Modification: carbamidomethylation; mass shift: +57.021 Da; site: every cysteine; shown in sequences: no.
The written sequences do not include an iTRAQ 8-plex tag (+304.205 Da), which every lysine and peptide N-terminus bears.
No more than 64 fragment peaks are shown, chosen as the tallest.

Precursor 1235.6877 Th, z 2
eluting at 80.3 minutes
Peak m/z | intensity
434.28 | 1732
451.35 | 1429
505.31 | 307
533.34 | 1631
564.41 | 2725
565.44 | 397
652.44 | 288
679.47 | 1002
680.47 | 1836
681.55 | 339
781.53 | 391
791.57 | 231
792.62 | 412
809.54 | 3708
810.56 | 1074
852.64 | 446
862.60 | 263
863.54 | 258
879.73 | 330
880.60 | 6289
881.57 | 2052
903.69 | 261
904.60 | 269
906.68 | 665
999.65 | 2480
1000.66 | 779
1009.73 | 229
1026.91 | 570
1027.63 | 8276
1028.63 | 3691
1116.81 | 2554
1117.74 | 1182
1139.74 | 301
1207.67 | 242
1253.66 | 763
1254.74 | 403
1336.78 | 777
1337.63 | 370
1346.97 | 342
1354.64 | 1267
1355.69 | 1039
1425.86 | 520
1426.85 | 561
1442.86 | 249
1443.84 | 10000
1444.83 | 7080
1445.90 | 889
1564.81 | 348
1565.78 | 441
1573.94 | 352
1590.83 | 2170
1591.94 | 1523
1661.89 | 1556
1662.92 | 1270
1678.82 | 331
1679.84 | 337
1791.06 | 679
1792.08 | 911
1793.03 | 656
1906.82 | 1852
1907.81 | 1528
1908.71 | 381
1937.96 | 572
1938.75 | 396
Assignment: EVFEAFPETPINIDIK
Conf.: near certain, 99%
Close rivals: none found
Modifications: only the fixed ones | Chemical formula: C101[13C]14H180N24[15N]2O33 | Calculated mass: 2469.3617 Da | Bonds covered: 14 of 15 | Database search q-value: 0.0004 | Protein match: Lysophospholipase D GDPD1 (Gdpd1, Q0VGK4) | Location: 138-153 | Neutral mass: 2469.361 Da | Order not fixed by the main ion series: P10-I11
Assigned peaks: 434.28 (b(1)+); 451.35 (y(1)+); 505.31 (a(2)+); 533.34 (b(2)+); 564.41 (y(2)+); 565.44 (y(2)+ isotope); 652.44 (a(3)+); 679.47 (y(3)+); 680.47 (b(3)+); 681.55 (b(3)+ isotope); 781.53 (a(4)+); 791.57 (b(4)-H2O+); 792.62 (y(4)+); 809.54 (b(4)+); 810.56 (b(4)+ isotope); 852.64 (a(5)+); 862.60 (b(5)-H2O+); 880.60 (b(5)+); 881.57 (b(5)+ isotope); 906.68 (y(5)+); 999.65 (a(6)+); 1009.73 (b(6)-H2O+); 1027.63 (b(6)+); 1028.63 (b(6)+ isotope); 1116.81 (y(7)+); 1117.74 (y(7)+ isotope); 1253.66 (b(8)+); 1254.74 (b(8)+ isotope); 1336.78 (b(9)-H2O+); 1337.63 (b(9)-H2O+ isotope); 1346.97 (y(9)+); 1354.64 (b(9)+); 1355.69 (b(9)+ isotope); 1425.86 (y(10)-H2O+); 1426.85 (y(10)-NH3+); 1443.84 (y(10)+); 1444.83 (y(10)+ isotope); 1564.81 (b(11)+); 1573.94 (y(11)-NH3+); 1590.83 (y(11)+); 1591.94 (y(11)+ isotope); 1661.89 (y(12)+ or b(12)-NH3+); 1678.82 (b(12)+); 1679.84 (b(12)+ isotope); 1791.06 (y(13)+); 1792.08 (b(13)+); 1793.03 (b(13)+ isotope); 1906.82 (b(14)+); 1907.81 (b(14)+ isotope); 1937.96 (y(14)+)

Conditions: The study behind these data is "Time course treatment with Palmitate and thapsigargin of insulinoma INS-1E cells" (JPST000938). Derived from Rattus rattus. Rat INS-1E insulinoma cells were treated with palmitate or thapsigargin over a time course (0, 4, 16, 24 h) in biological duplicate, each set labelled with iTRAQ 8-plex. The study maps the beta-cell proteome response to lipotoxicity and ER stress. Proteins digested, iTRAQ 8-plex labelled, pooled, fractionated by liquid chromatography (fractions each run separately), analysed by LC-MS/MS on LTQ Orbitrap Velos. Sample details: material: INS-1E insulinoma cells; strain: INS-1E. Digestion of the proteins employed trypsin. Spectra were acquired by CID fragmentation; the instrument was LTQ Orbitrap Velos. Fragment tolerance: 0.5 m/z.